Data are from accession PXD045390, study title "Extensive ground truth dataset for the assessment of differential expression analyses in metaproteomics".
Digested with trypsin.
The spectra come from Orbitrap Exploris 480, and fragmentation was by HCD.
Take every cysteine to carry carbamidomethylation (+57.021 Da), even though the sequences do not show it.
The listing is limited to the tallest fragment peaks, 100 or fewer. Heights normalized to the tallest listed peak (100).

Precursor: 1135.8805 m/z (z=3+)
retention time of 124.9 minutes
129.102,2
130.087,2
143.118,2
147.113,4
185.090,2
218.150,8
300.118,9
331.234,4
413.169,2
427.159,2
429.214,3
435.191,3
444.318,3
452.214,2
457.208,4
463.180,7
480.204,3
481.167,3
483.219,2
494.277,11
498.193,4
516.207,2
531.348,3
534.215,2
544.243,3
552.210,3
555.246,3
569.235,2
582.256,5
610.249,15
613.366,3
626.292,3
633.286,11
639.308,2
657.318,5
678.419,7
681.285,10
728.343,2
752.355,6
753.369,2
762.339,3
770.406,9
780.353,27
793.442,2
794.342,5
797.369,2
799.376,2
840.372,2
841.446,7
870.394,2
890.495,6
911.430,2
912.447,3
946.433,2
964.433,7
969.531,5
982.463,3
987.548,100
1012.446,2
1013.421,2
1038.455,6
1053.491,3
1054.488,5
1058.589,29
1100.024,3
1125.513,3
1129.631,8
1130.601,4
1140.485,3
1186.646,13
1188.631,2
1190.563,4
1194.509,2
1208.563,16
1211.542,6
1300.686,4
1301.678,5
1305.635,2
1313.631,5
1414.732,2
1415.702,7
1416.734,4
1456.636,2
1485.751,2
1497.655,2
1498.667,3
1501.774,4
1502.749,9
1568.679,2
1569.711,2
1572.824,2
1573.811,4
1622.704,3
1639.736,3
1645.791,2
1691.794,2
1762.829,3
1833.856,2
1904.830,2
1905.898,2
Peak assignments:
147.113: y1
218.150: y2
331.234: y3
444.318: y4
531.348: y5
678.419: y6
793.442: y7
890.495: y8
987.548: y9
494.277: y9 2+
1058.589: y10
1129.631: y11
1186.646: y12
1301.678: y13
1415.702: y14
1502.749: y15
1573.811: y16
1313.631: y27 2+
1569.711: y31 2+
633.286: b6
780.353: b7
964.433: b9
1208.563: b11
1305.635: b12
129.102: y1-H2O
130.087: y1-NH3
969.531: y9-H2O
452.214: b5-H2O
762.339: b7-H2O
946.433: b9-H2O
1190.563: b11-H2O
143.118: a2
185.090: int PS
300.118: int PSD
429.214: int FPSP
457.208: int PPDF
463.180: int PSDY
483.219: int PNAEA
544.243: int PPDFS
610.249: int PSDYF
Interpretation: AVPSDYFPSPFPNAEAAAASNN(deam)GAAPPDFSLIAK (favoured); alternatively AVPSDYFPSPFPNAEAAAASN(deam)NGAAPPDFSLIAK (outside chance); alternatively AVPSDYFPSPFPN(deam)AEAAAASNNGAAPPDFSLIAK (outside chance)